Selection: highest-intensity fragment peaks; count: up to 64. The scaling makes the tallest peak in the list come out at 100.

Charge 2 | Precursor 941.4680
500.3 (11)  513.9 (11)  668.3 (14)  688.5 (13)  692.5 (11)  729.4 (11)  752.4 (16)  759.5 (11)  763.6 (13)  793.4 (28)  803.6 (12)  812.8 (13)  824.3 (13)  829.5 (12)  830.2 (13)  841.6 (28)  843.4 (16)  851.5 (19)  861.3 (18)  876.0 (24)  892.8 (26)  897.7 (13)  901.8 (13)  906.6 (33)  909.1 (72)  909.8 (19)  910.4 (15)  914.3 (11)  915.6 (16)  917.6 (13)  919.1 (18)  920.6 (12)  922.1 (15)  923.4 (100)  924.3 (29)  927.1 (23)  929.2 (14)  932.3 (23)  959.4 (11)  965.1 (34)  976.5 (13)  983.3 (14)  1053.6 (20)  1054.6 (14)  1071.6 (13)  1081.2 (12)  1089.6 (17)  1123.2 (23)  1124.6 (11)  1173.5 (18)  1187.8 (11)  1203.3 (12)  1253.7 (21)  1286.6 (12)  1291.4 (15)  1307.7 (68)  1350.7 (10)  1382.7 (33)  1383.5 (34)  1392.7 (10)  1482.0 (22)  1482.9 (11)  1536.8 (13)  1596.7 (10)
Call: NATNVEEAFLTMATEIK [99%]
PTMs: none; Molecular formula: C81H132N20O29S; Monoisotopic mass: 1880.9190 Da; Error: +1.3 ppm; Explained intensity: 26%; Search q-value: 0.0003; Measured neutral mass: 1880.921 Da; Order not fixed by the main ion series: N1-N4, M12-A13, T14-K17
Fragment assignments: {"692.5": "y6", "793.4": "y7", "906.6": "y8", "1053.6": "y9", "1124.6": "y10", "1253.7": "y11", "1382.7": "y12", "1482.0": "y13", "500.3": "b5", "829.5": "b8", "976.5": "b9", "1089.6": "b10", "1392.7": "b13", "959.4": "b9-NH3", "1071.6": "b10-H2O", "1054.6": "y9 isotope", "1383.5": "y12 isotope", "1482.9": "y13 isotope"}

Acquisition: The material is from Ceratopteris richardii. Native protein complexes of fern (Ceratopteris richardii) frond extract were separated by size exclusion chromatography to profile co-fractionating proteins. Runs are consecutive fractions of a single separation, with no treatment comparison. Sample details: run type: fraction series; material: frond extract; extract: native extract, size exclusion chromatography. Digestion enzyme: trypsin. Measurements were performed with Orbitrap Fusion as the instrument. Fragment m/z values are accurate only to about 0.5.